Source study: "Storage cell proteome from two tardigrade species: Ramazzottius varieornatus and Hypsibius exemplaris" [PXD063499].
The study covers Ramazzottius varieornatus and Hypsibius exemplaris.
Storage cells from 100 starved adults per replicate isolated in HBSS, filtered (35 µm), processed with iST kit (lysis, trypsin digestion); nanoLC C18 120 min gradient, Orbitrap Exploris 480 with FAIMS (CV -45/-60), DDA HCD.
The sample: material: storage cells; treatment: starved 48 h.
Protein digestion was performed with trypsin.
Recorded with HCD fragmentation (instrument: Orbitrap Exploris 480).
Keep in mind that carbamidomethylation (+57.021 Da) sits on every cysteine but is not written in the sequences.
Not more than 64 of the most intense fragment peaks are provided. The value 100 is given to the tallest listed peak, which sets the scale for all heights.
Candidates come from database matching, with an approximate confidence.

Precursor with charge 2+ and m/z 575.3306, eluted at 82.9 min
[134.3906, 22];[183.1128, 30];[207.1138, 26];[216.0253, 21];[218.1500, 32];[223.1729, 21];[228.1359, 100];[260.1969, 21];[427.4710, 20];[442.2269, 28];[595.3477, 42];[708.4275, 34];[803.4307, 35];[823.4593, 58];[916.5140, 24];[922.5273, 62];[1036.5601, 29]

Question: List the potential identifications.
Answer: {"LNVDIYTIAK": "99%"}

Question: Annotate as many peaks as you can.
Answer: 218.15 (y2), 595.35 (y5), 708.43 (y6), 823.46 (y7), 922.53 (y8), 1036.56 (y9), 228.14 (b2), 442.23 (b4)